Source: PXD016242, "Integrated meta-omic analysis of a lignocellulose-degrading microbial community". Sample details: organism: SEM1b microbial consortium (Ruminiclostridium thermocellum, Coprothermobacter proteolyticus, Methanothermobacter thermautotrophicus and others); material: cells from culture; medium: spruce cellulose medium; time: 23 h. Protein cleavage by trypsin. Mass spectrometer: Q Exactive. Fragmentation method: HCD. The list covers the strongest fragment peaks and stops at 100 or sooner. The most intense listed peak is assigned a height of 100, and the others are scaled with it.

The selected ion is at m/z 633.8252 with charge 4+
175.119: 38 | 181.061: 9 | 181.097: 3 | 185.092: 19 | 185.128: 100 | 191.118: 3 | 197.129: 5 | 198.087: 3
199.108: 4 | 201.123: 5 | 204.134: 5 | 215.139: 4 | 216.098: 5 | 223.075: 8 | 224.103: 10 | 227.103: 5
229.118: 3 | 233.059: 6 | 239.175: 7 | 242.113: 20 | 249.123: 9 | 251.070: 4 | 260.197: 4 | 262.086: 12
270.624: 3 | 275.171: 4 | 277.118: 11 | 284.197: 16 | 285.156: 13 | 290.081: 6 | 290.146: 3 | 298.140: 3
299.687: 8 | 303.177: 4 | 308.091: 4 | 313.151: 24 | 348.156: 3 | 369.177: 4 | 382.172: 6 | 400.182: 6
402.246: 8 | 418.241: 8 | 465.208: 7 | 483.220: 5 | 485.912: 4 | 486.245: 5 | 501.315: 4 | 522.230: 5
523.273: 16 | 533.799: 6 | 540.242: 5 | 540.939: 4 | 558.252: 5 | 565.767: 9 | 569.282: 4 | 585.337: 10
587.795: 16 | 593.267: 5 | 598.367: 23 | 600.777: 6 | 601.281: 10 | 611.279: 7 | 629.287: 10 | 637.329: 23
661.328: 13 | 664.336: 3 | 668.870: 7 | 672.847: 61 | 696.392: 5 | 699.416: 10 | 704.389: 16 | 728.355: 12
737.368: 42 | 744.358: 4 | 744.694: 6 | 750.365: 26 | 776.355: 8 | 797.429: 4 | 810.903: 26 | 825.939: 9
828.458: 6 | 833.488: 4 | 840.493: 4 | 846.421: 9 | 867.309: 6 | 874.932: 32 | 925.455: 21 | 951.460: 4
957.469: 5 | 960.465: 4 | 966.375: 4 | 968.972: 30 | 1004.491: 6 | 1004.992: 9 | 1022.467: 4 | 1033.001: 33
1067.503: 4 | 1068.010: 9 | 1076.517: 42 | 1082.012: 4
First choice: ALVPSGASTGAFEAVELRDGDK[Carbamidomethyl]ER, 0.65; alternatively ALVPSGASTGAFEAVELRDGD[Carbamidomethyl]KER, 0.10; alternatively ALVPSGASTGAFEAVELRDGDKE[Carbamidomethyl]R, 0.10
Same sequence; the site is what is uncertain.
From protein: Enolase (eno, A0A1H3A0H0) | Organism: Tepidimicrobium xylanilyticum | Observed mass: 2531.272 Da
Marked peaks for the first candidate:
| m/z | ion |
|---|---|
| 185.128 | b2 |
| 672.847 | y11^2 |
| 737.368 | y12^2 |
| 1076.517 | y20^2 |
| 175.119 | y1 |
| 1033.001 | y19^2 |
| 874.932 | y15^2 |
| 968.972 | y17^2 |
| 750.365 | y21^3 |
| 810.903 | y13^2 |
| 313.151 | internal PSGA |
| 637.329 | y10^2 |
| 925.455 | y16^2 |
| 242.113 | internal PSG |
| 185.092 | internal PS |
| 587.795 | y9^2 |
| 523.273 | y8^2 |
| 284.197 | b3 |
| 661.328 | y5 |
| 277.118 | internal FE |
| 224.103 | internal PSG-H2O |
| 1004.992 | y18^2 M+1 |
| 846.421 | y14^2 |
| 249.123 | internal FE-CO |
| 1068.010 | y20-NH3^2 |
| 776.355 | y6 |
| 400.182 | internal PSGAS |
| 1004.491 | y18^2 |
| 197.129 | internal VP |
| 216.098 | internal SGA |
| 201.123 | internal VE-CO |
| 960.465 | y17-NH3^2 |
| 1067.503 | y20-H2O^2 |
| 540.939 | y13^3 |
| 229.118 | internal VE |
| 198.087 | internal SGA-H2O |
| 664.336 | y11-NH3^2 |
| 348.156 | internal AFE |